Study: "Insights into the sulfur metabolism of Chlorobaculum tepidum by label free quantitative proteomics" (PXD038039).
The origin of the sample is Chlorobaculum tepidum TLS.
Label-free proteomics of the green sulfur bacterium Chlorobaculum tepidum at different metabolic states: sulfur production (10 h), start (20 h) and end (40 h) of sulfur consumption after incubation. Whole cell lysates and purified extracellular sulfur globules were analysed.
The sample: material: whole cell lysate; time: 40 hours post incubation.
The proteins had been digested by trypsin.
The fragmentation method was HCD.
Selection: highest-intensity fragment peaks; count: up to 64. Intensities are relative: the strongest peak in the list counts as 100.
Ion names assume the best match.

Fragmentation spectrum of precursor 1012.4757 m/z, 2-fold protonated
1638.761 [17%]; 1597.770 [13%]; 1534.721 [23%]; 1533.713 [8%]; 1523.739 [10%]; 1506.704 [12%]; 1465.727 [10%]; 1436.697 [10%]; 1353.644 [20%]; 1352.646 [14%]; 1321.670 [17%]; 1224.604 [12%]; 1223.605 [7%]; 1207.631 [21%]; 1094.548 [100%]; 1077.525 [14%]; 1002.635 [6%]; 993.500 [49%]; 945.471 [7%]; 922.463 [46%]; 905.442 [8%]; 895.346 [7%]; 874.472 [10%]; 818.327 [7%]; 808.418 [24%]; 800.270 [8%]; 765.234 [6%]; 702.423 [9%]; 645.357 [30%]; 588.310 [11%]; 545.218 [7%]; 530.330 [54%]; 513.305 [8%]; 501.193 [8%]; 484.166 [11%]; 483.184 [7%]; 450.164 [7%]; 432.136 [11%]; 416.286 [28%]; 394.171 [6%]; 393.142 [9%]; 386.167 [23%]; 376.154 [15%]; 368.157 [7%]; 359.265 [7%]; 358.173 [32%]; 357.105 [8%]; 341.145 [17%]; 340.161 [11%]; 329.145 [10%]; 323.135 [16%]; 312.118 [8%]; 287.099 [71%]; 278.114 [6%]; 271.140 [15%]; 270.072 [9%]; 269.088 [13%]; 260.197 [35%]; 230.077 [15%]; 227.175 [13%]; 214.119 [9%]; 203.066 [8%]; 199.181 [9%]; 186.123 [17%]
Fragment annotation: internal NV-CO (186.123) | internal DS (203.066) | internal NV (214.119) | internal DN (230.077) | y2 (260.197) | b3-H2O (269.088) | b3-NH3 (270.072) | internal NGV (271.140) | internal NY (278.114) | b3 (287.099) | internal DNV (329.145) | a4 (358.173) | y3 (359.265) | b4-H2O (368.157) | b4 (386.167) | internal NYD (393.142) | y4 (416.286) | internal DSDN (432.136) | internal YDNG (450.164) | b5-H2O (483.184) | b5-NH3 (484.166) | b5 (501.193) | y5-NH3 (513.305) | y5 (530.330) | y6 (645.357) | b8-NH3 (800.270) | y7 (808.418) | y8-NH3 (905.442) | y8 (922.463) | y9 (993.500) | y10-NH3 (1077.525) | y10 (1094.548) | y11 (1207.631) | y12 (1321.670) | y13 (1436.697) | y14-NH3 (1506.704) | y14 (1523.739) | y15 (1638.761)
Best hit: GDNVDSDNITANYDNGVLK
Probability correct: 90%
PTMs: none
Mass error: +11.8 ppm
Cleavages seen: 15 of 18
Precursor neutral mass: 2022.937 Da
Termini: one end was not made by the enzyme